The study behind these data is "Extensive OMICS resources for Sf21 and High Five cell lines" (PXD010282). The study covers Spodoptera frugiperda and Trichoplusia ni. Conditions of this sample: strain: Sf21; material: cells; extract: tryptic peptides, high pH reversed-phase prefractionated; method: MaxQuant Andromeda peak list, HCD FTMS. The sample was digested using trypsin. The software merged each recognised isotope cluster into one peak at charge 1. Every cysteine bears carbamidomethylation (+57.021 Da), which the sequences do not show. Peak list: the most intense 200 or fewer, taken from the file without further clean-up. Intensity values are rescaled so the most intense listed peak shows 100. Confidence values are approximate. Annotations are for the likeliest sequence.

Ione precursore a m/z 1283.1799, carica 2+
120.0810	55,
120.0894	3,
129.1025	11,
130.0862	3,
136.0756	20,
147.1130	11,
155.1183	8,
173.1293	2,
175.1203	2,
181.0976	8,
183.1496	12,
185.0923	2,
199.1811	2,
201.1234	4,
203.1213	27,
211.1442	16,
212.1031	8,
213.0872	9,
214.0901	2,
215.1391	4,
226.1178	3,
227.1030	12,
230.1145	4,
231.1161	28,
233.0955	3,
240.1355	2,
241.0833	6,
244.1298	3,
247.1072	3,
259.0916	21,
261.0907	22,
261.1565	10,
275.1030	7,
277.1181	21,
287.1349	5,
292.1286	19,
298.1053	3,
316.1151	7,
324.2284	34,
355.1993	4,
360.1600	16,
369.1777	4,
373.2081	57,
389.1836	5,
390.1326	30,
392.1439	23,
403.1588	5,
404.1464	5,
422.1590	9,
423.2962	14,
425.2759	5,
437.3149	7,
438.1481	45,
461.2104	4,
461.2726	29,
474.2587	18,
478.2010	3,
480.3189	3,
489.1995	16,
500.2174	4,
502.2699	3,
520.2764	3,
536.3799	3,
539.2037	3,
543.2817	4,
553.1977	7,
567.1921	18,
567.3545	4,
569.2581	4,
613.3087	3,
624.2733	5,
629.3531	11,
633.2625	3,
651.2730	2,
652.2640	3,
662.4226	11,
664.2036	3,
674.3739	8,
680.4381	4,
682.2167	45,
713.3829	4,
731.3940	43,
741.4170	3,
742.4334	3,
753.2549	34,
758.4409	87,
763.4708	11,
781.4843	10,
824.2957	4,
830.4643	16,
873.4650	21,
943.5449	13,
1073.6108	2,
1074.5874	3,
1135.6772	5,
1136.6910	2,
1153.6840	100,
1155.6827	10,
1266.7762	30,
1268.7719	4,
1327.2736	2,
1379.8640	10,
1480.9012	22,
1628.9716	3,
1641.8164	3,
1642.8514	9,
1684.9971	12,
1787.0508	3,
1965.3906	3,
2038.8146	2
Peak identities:
y1: 147.1130
y3: 373.2081
y4: 474.2587
y6: 674.3739
y7: 731.3940
y8: 830.4643
y9: 943.5449
y11: 1153.6840
y12: 1266.7762
y13: 1379.8640
y14: 1480.9012
y16: 1684.9971
b2: 231.1161
b3: 360.1600
b4: 489.1995
b5: 652.2640
y1-H2O: 129.1025
y1-NH3: 130.0862
y3-H2O: 355.1993
y7-H2O: 713.3829
y11-H2O: 1135.6772
a2: 203.1213
a4: 461.2104
a5: 624.2733
internal-VGS-H2O: 226.1178
internal-VGS: 244.1298
internal-QTG: 287.1349
internal-IIP: 324.2284
internal-MEE: 390.1326
internal-EEY-H2O: 404.1464
internal-EEY: 422.1590
internal-PILV: 423.2962
internal-TIIP: 425.2759
internal-IIPI: 437.3149
internal-PILVG: 480.3189
internal-MEEY: 553.1977
internal-PILVGS: 567.3545
immonium F: 120.0810
immonium Y: 136.0756
Candidate sequences:
#1 VMEEYQTGFTIIPILVGSLTPEK (prob. 0.99)
PTMs: none
Chemical formula: C118H189N25O36S
Calculated mass: 2564.3448 Da
Explained intensity: 49%
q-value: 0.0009